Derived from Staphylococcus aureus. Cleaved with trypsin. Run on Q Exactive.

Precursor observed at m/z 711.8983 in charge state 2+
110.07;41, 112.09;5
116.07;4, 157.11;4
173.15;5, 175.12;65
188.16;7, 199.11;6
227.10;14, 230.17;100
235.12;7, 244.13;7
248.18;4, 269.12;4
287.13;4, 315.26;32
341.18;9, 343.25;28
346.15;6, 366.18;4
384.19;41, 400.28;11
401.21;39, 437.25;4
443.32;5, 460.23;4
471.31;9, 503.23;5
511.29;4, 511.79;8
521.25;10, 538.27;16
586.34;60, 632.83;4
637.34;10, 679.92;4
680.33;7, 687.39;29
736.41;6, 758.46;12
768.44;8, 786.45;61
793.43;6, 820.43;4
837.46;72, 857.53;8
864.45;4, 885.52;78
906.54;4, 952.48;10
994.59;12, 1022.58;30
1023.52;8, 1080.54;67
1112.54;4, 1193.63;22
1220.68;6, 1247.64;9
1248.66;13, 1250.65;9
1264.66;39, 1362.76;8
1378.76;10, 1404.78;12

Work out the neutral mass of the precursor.
Mass (neutral) 1421.782 Da, computed as (m/z − 1.00728) × 2.

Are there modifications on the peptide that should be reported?
Yes, record a TMT 6/10/11-plex tag on the N-terminus.

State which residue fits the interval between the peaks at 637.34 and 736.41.
The step is 99.07; valine (V) has residue mass 99.07 and matches it.

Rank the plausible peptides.
(tmt)-IGADTVVHPER (secure)

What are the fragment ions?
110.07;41 H immonium, 112.09;5 R-NH3 immonium
116.07;4 ?, 157.11;4 y1-H2O
173.15;5 ?, 175.12;65 y1
188.16;7 ?, 199.11;6 int. PE-CO
227.10;14 int. PE, 230.17;100 tag ion
235.12;7 int. HP, 244.13;7 ?
248.18;4 ?, 269.12;4 ?
287.13;4 y2-NH3, 315.26;32 a1
341.18;9 ?, 343.25;28 b1
346.15;6 ?, 366.18;4 ?
384.19;41 y3-NH3, 400.28;11 b2
401.21;39 y3, 437.25;4 int. TVVH
443.32;5 a3, 460.23;4 ?
471.31;9 b3, 503.23;5 ?
511.29;4 ?, 511.79;8 b8²⁺
521.25;10 y4-NH3, 538.27;16 y4
586.34;60 b4, 632.83;4 ?
637.34;10 y5, 679.92;4 ?
680.33;7 ?, 687.39;29 b5
736.41;6 y6, 758.46;12 a6
768.44;8 b6-H2O, 786.45;61 b6
793.43;6 ?, 820.43;4 y7-NH3
837.46;72 y7, 857.53;8 a7
864.45;4 ?, 885.52;78 b7
906.54;4 ?, 952.48;10 y8
994.59;12 a8, 1022.58;30 b8
1023.52;8 y9, 1080.54;67 y10
1112.54;4 ?, 1193.63;22 ?
1220.68;6 ?, 1247.64;9 ?
1248.66;13 ?, 1250.65;9 ?
1264.66;39 ?, 1362.76;8 ?
1378.76;10 ?, 1404.78;12 ?